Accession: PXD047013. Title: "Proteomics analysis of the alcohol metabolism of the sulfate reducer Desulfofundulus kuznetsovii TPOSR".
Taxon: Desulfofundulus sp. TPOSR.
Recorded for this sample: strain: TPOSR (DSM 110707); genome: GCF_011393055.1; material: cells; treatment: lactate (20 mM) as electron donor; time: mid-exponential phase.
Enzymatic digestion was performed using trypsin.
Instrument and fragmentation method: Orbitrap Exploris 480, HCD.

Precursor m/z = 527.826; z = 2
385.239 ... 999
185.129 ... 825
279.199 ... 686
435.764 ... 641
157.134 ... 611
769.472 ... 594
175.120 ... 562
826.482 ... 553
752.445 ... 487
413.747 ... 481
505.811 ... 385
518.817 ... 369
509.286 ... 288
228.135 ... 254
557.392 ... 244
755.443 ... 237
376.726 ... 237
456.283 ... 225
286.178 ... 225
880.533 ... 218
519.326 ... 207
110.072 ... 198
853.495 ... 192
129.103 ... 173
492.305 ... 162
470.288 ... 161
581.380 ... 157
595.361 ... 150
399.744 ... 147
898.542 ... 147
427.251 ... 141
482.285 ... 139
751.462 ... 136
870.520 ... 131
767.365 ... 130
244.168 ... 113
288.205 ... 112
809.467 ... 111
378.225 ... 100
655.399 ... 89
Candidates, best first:
1. ALTPDLLRR, high, 99%
Mods: none
Theoretical neutral mass: 1053.6295 Da
Backbone bonds with an ion: 5 of 8
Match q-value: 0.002
From protein: Carbamoyl phosphate synthase large chain (carB, A0A1M6BTE4)
Observed mass: 1053.637 Da
Identified fragments: 385.239 is y6++ | 185.129 is b2 | 279.199 is y4++ | 435.764 is y7++ | 157.134 is a2 | 769.472 is y6 | 175.120 is y1 | 752.445 is y6-NH3 | 518.817 is p-H2O++ | 557.392 is y4 | 376.726 is y6-NH3++ | 286.178 is b3 | 880.533 is b8 | 853.495 is y7-NH3 | 492.305 is y8++ | 595.361 is int. PDLLR | 427.251 is y7-NH3++ | 751.462 is y6-H2O | 870.520 is y7